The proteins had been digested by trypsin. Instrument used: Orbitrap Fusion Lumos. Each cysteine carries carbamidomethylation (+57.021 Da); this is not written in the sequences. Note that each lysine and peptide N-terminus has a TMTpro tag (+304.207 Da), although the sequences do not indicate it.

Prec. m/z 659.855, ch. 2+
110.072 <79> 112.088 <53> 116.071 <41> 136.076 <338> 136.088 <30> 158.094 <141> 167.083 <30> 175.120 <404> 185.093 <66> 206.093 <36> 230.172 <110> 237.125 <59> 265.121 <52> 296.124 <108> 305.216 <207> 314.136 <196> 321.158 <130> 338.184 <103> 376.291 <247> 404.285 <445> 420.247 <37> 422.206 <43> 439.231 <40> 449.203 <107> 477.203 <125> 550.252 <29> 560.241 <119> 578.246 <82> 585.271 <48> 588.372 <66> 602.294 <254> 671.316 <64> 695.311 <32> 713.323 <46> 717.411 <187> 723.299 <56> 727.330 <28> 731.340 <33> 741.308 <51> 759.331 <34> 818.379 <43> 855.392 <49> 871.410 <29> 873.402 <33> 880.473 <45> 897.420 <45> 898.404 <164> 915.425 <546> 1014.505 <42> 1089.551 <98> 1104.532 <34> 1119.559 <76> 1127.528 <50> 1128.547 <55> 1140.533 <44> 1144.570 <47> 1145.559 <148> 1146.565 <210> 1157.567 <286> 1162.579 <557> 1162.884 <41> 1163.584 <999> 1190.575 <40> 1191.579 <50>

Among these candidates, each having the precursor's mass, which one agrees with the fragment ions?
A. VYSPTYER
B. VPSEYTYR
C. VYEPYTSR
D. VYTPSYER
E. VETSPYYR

Option B. For the b and y ions, the match counts are 4 for A, 11 for B, 4 for C, 4 for D and 5 for E.

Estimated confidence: 99%
Peaks accounted for:
immonium R-NH3: 112.09
immonium Y: 136.08
y1-NH3: 158.09
int(PS-H2O): 167.08
y1: 175.12
int(PS): 185.09
int(YT-CO): 237.13
int(YT): 265.12
int(PSE-H2O): 296.12
whole tag: 305.22
int(PSE): 314.14
y2-NH3: 321.16
y2: 338.18
a1: 376.29
b1: 404.29
y3-NH3: 422.21
y3: 439.23
int(PSEY): 477.20
int(PSEYT): 578.25
y4-NH3: 585.27
b3: 588.37
y4: 602.29
y5-H2O: 713.32
b4: 717.41
y5: 731.34
int(PSEYTY): 741.31
y6: 818.38
b5: 880.47
y7-H2O: 897.42
y7-NH3: 898.40
y7: 915.43